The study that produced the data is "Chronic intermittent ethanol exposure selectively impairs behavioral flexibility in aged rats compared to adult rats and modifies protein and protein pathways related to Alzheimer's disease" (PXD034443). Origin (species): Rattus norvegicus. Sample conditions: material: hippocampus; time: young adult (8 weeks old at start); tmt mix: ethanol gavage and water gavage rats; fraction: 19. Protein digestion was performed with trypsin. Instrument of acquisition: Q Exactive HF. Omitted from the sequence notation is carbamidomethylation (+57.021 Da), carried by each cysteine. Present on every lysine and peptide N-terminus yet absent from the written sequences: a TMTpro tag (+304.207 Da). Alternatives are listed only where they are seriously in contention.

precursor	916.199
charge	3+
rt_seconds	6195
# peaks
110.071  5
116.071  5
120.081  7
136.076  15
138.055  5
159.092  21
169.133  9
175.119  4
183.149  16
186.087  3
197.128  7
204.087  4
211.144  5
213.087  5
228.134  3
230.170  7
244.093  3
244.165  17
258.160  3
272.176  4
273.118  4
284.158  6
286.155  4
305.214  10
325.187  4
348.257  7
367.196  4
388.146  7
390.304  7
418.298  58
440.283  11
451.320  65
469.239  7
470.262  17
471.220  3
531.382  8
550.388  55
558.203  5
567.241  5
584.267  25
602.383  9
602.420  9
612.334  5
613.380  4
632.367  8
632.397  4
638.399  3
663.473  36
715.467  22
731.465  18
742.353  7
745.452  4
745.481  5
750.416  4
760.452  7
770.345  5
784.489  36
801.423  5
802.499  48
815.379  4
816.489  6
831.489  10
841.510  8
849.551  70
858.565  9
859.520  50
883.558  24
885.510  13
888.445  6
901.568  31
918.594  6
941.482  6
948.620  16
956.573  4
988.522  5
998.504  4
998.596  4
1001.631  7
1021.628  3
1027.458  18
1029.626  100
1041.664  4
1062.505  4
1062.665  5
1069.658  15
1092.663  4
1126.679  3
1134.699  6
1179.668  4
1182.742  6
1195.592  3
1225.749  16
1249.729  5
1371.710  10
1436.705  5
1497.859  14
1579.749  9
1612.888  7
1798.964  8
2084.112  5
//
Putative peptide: LPSLSVQPVSNADWVWLVK
Probability correct: 0.99
Formula: C117[13C]14H206N26[15N]4O33 | Calculated mass: 2745.5715 Da | Explained intensity: 62% | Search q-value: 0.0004 | Observed mass: 2745.575 Da
Labelled peaks: 159.092 is Imm-W, 169.133 is int. PV-CO, 186.087 is int. NA, 197.128 is int. PV, 228.134 is int. VQ, 258.160 is int. WV-CO, 273.118 is int. SNA, 284.158 is int. PVS, 286.155 is int. WV, 305.214 is whole tag, 325.187 is int. VQP, 388.146 is int. SNAD, 390.304 is a1, 418.298 is b1, 451.320 is y1, 469.239 is int. PVSNA, 550.388 is y2, 584.267 is int. PVSNAD, 602.383 is b3, 612.334 is int. PSLSVQ, 663.473 is y3, 715.467 is b4, 784.489 is b5-H2O, 802.499 is b5, 849.551 is y4, 883.558 is b6-H2O, 901.568 is b6, 948.620 is y5, 1001.631 is a7, 1029.626 is b7, 1126.679 is b8, 1134.699 is y6, 1225.749 is b9, 1249.729 is y7, 1497.859 is b12, 1612.888 is b13, 1798.964 is b14, 2084.112 is b16